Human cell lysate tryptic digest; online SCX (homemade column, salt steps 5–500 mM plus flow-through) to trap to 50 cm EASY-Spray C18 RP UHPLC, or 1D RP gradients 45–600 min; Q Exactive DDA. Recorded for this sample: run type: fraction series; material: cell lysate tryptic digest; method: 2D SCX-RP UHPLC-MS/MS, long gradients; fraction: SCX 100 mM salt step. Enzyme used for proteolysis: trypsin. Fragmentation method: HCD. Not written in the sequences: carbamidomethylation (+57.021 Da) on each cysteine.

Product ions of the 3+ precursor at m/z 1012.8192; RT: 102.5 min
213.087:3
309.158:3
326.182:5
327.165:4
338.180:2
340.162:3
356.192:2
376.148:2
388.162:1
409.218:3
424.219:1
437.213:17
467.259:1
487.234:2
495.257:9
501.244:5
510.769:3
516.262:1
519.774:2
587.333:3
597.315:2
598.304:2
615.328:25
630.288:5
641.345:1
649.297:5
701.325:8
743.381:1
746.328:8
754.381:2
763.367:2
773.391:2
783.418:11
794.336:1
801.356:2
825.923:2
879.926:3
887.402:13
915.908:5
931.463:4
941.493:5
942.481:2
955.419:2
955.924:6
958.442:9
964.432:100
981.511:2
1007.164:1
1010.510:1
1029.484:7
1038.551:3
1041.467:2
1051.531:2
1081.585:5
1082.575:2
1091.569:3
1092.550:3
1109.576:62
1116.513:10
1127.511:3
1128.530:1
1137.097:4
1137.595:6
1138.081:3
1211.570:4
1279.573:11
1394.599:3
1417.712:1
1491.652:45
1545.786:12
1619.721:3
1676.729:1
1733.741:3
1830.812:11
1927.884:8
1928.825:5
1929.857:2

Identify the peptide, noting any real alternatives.
KMGQAVPAPTGAPPGGQPDYSAAWAEYYR (99%)

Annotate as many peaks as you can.
213.087 internal PD, 309.158 internal PPGG, 327.165 internal APTG, 338.180 y2, 340.162 internal PGGQ, 356.192 internal GQAV, 376.148 internal PDY, 388.162 internal MGQA, 424.219 internal PAPTG, 437.213 internal PPGGQ, 495.257 internal PAPTGA, 501.244 y3, 510.769 b11-H2O^2+, 516.262 b5, 519.774 b11^2+, 587.333 a6, 597.315 b6-H2O, 598.304 b6-NH3, 615.328 b6, 630.288 y4, 701.325 y5, 746.328 y12^2+, 773.391 b17^2+, 783.418 b8, 801.356 y13-H2O^2+, 887.402 y6, 915.908 y16^2+, 955.419 y17-H2O^2+, 955.924 y17-NH3^2+, 958.442 y7, 964.432 y17^2+, 981.511 b10, 1029.484 y8, 1038.551 b11, 1081.585 a12, 1091.569 b12-H2O, 1092.550 b12-NH3, 1109.576 b12, 1116.513 y9, 1127.511 y21^2+, 1211.570 y23^2+, 1279.573 y10, 1394.599 y11, 1417.712 b16, 1491.652 y12, 1545.786 b17, 1619.721 y13, 1676.729 y14, 1733.741 y15, 1830.812 y16, 1927.884 y17